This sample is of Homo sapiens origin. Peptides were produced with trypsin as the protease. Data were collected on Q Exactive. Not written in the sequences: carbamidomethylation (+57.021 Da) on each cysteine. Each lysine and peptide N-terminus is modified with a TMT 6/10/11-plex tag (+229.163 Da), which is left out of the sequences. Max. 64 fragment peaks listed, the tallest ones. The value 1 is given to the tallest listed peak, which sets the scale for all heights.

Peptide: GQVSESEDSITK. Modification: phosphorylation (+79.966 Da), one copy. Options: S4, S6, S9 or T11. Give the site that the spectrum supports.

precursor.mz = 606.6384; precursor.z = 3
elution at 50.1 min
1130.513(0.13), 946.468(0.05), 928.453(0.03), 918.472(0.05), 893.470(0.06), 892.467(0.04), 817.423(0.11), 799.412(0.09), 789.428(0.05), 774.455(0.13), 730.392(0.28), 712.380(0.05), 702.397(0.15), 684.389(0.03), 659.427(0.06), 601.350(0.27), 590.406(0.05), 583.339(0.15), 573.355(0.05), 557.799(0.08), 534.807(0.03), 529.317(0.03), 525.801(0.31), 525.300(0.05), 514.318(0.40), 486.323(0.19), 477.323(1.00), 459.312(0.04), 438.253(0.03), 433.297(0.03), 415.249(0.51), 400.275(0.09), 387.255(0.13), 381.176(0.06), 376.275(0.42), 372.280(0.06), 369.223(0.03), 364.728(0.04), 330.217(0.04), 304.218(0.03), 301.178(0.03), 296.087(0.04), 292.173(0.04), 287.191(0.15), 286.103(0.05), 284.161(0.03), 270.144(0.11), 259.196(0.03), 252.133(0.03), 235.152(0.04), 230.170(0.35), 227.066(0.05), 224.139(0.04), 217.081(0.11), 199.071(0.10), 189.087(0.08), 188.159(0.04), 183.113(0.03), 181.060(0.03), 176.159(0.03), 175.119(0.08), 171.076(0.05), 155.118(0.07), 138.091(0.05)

GQVSESEDS[Phospho]ITK, modified at S9. The ions y2 at 477.323 and y3 at 590.406 fit S9 and not T11. b6 at 817.423 and b7 at 946.468 will fit S9 but will not fit S6. The fragment evidence, b4 at 601.350, b5 at 730.392 and b6 at 817.423, agrees with S9 but not with S4.

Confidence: near certain
Annotated peaks: internal-SE-CO (189.087) | internal-SE-H2O (199.071) | internal-SE (217.081) | cleaved tag (230.170) | a1 (259.196) | b1 (287.191) | y4-H3PO4 2+ (330.217) | y1 (376.275) | a2 (387.255) | b2 (415.249) | y2-H2O (459.312) | y2 (477.323) | a3 (486.323) | b3 (514.318) | a4 (573.355) | b4-H2O (583.339) | y3 (590.406) | b4 (601.350) | y4-H3PO4 (659.427) | a5 (702.397) | b5-H2O (712.380) | b5 (730.392) | y5-H3PO4 (774.455) | a6 (789.428) | b6-H2O (799.412) | b6 (817.423) | a7 (918.472) | b7-H2O (928.453) | b7 (946.468) | b9-H3PO4 (1130.513)